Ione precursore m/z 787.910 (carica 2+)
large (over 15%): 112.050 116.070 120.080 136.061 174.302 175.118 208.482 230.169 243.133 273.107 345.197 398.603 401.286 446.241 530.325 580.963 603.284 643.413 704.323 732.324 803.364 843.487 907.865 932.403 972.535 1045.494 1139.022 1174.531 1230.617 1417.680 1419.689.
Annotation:
175.118 → y_1
401.286 → y_3
530.325 → y_4
643.413 → y_5
843.487 → y_7
972.535 → y_8
1230.617 → y_10
345.197 → b_1
603.284 → b_3
732.324 → b_4
803.364 → b_5
932.403 → b_6
1045.494 → b_7
1174.531 → b_8
446.241 → a_2
243.133 → EL internal
230.169 → whole tag
Best hit: [+229.1629]-DEEEAELELLR
Posterior probability: 99%
Calculated monoisotopic mass: 1573.8038 Da | Backbone bonds with an ion: 8 of 10 | Source protein: DNA polymerase delta subunit 4 (POLD4, Q9HCU8) | Residues: 40-50 | Protein's organism: Homo sapiens | Neutral mass: 1573.805 Da

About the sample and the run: Sample from Homo sapiens. Sample conditions: strain: MIA PaCa-2; material: cells. The protein sample was treated with trypsin for digestion. Acquisition instrument: Q Exactive.